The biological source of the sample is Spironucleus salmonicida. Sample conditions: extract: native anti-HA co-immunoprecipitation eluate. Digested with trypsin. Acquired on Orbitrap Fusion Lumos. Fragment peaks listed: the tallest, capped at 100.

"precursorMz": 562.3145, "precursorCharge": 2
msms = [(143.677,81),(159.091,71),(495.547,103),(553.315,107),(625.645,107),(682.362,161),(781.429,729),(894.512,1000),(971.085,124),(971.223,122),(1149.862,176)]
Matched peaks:
553.315  y5
682.362  y6
781.429  y7
894.512  y8
ID: TQIVEGLAHR
Est. probability: 90%
Explained intensity: 72%
Cleavages seen: 4 of 9
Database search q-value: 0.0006
Protein: ClpB protein (SS50377_15700, V6LIM3)
Taxon: Spironucleus salmonicida
Precursor neutral mass: 1122.614 Da
Residues the ladder does not order: T1-Q2, G6-R10